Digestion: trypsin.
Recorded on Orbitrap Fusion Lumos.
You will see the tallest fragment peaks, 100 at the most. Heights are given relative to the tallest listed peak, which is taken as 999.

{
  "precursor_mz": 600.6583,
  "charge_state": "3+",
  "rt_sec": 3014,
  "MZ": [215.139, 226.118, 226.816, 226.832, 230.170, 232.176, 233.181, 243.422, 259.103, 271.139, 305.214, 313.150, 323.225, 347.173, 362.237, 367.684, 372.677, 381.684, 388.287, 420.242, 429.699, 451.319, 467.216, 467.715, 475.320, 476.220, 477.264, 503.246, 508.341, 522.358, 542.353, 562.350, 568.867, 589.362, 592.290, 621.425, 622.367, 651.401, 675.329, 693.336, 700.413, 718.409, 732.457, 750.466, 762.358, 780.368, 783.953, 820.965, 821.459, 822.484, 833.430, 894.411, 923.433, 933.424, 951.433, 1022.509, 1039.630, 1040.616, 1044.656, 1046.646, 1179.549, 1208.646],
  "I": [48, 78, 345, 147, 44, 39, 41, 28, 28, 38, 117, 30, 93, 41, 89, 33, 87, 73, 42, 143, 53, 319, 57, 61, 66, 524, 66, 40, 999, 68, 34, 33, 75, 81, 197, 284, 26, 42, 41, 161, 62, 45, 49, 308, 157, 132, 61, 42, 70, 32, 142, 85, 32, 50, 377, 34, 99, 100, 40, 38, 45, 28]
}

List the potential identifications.
(+304.21)-N(+0.98)GDTSNGVELGK(+304.21)
Conf.: 0.99

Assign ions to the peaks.
y2+ = 508.341, b7+ = 951.433, y1+ = 451.319, y4+ = 750.466, y3+ = 621.425, b3+ = 592.290, b4+ = 693.336, b5-H2O+ = 762.358, b1+ = 420.242, b5+ = 780.368, cleaved tag = 305.214, b6+ = 894.411, b2+ = 477.264, b7-H2O+ = 933.424, y4-H2O+ = 732.457, b9+ = 1179.549, b4-H2O+ = 675.329, int(NGV) = 271.139, a7+ = 923.433, int(SNG) = 259.103

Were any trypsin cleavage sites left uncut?
Count: 0.

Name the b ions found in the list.
b1, b2, b3, b4, b5, b6, b7 and b9.

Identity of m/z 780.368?
The peak at m/z 780.368 is the ion b5+, which here means the first 5 residues (NGDTS), charge 1+.